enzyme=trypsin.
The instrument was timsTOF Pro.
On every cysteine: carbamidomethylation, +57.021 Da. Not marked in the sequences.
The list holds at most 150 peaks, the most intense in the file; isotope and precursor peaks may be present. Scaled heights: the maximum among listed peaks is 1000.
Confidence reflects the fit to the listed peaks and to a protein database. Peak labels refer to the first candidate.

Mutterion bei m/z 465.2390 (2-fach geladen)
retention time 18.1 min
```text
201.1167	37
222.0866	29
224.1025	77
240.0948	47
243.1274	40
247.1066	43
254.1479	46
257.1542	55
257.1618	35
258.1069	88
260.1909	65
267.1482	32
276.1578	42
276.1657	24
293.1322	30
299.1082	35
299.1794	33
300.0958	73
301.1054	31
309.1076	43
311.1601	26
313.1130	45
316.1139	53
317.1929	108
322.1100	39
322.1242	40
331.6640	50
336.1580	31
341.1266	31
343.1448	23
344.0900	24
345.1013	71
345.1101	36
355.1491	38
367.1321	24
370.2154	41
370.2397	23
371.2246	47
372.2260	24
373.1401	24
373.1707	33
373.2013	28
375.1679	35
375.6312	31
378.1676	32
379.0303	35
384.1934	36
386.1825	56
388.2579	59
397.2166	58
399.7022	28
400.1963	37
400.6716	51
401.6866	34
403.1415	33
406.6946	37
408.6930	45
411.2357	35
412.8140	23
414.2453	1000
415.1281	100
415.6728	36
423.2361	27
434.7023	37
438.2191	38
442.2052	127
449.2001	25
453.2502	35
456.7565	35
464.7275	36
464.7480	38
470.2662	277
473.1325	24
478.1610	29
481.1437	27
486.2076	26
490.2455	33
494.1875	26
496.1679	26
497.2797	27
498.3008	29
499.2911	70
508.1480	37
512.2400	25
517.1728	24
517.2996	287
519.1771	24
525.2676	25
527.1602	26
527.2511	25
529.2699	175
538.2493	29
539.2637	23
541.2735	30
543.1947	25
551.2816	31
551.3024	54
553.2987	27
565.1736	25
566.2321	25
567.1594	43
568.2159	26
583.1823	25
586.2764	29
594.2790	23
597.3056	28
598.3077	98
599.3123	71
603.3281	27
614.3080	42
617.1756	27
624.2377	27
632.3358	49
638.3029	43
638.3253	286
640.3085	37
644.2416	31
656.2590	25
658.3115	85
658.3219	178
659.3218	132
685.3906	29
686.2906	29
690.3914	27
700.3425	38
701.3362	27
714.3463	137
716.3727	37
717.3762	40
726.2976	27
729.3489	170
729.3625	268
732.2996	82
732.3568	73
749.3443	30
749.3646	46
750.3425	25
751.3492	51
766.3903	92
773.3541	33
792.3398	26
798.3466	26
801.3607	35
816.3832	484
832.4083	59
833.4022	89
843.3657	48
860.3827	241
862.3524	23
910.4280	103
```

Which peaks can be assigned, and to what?
317.1929 = y3 | 414.2453 = y4 | 529.2699 = y5 | 658.3115 = y6 | 729.3489 = y7 | 816.3832 = y8 | 408.6930 = y8^2 | 299.1794 = y3-18 | 397.2166 = y4-17 | 512.2400 = y5-17 | 640.3085 = y6-18 | 254.1479 = b3-18 | 316.1139 = int(AED) | 403.1415 = int(SAED)

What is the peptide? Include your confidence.
1. LSAEDPAAR: firm, 99%

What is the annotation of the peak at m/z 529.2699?
The identity of the m/z 529.2699 peak is y5: the last 5 residues (DPAAR), charge 1+.

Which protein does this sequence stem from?
Dipeptide epimerase (CCNA_03211, A0A0H3CB18), residues 147 to 155.

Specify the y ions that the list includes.
y3, y4, y5, y6, y7 and y8.